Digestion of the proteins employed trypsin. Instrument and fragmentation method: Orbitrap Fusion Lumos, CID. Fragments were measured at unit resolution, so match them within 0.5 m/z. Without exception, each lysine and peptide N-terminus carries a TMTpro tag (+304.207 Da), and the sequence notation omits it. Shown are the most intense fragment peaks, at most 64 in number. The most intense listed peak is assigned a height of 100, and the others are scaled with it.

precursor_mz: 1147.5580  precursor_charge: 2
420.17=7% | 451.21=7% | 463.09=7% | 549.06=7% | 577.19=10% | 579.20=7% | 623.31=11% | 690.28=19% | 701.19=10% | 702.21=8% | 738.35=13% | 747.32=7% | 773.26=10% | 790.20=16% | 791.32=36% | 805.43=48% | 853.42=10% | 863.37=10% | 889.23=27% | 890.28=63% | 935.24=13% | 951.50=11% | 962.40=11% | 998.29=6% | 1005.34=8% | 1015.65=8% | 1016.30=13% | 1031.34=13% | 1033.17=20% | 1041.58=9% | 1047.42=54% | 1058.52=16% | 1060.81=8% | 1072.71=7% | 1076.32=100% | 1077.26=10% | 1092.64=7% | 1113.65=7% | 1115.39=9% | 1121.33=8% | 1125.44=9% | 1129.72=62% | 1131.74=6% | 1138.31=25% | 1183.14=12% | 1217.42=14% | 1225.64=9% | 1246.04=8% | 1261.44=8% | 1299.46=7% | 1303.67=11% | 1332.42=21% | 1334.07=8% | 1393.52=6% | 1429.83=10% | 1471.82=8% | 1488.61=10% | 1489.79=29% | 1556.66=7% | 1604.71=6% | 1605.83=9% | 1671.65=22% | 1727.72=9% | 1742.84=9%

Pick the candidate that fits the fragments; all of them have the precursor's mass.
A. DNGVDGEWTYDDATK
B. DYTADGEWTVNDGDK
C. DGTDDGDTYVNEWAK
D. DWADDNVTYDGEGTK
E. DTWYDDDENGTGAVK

Answer: A, DNGVDGEWTYDDATK. Count of matched b and y ions: 14 for A, 8 for B, 4 for C, 5 for D and 2 for E.

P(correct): 99%
Ion assignments:
  420.17 b1
  451.21 y1
  623.31 y3
  690.28 b4
  738.35 y4
  805.43 b5
  853.42 y5
  1016.30 y6
  1138.31 prec-18^2+
  1261.44 b9-17
  1303.67 y8
  1471.82 y10-18
  1489.79 y10
  1556.66 b11
  1604.71 y11
  1671.65 b12
  1742.84 b13 or y13-18